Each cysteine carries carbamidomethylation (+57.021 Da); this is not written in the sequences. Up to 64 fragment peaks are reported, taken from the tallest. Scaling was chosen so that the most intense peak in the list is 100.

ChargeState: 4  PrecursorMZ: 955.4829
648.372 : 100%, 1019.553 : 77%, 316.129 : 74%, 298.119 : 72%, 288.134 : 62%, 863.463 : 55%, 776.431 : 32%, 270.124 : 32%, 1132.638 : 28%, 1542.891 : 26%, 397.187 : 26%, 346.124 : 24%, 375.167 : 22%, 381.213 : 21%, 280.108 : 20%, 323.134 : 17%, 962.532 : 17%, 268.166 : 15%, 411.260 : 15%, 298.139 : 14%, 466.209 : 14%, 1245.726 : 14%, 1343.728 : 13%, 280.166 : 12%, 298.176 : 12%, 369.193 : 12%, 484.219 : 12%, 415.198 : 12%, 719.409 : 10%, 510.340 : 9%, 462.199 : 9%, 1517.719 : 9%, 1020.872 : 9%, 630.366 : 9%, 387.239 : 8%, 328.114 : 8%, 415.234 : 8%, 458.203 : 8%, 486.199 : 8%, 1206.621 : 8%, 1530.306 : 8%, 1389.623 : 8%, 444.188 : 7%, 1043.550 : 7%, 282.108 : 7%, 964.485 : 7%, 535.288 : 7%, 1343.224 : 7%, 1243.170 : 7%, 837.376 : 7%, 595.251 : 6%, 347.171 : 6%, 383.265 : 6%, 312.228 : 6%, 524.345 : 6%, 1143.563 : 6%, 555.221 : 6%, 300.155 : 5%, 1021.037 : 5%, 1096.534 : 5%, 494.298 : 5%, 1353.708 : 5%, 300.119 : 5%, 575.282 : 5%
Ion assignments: 268.166 internal PGL | 280.166 internal PTV-18 | 288.134 a2 | 298.119 b2-18 | 298.176 internal PTV | 316.129 b2 | 328.114 internal SEE-18 | 346.124 internal SEE | 375.167 internal PNY | 381.213 y3 | 383.265 internal VLIG | 397.187 b3-18 | 411.260 internal PTVL | 415.198 b3 | 415.234 internal PGLF | 462.199 internal PNYS | 484.219 b4-18 | 494.298 y4 | 524.345 internal PTVLI | 575.282 internal PNYSL | 630.366 y6-18 | 648.372 y6 | 719.409 y7 | 776.431 y8 | 863.463 y9 | 962.532 y10 | 1019.553 y11 | 1132.638 y12 | 1243.170 y24^2 | 1245.726 y13 | 1343.224 y26^2 | 1343.728 y26^2 iso1 | 1530.306 y29^2 | 1542.891 y16
Putative IDs:
* EWVSEEPNYSLFDVMHNAKPTVLIGVSGAPGLFSK (0.90)
PTMs: none
Elemental formula: C175H264N42O52S
Calculated monoisotopic mass: 3817.9025 Da
Error: -0.0 ppm
Protein match: NAD-dependent malic enzyme (maeA, B6EK11)
Location: 361-395
Species: Aliivibrio salmonicida
Precursor neutral mass: 3817.902 Da

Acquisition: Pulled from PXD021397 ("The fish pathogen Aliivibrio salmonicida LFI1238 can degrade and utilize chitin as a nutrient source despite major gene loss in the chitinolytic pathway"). The sample originates from Aliivibrio salmonicida LFI1238. The sample: strain: LFI1238; medium: minimal medium with 1% beta-chitin as sole carbon source; time: mid-exponential phase. Protein cleavage by trypsin. Mass spectrometer Q Exactive, fragmentation HCD.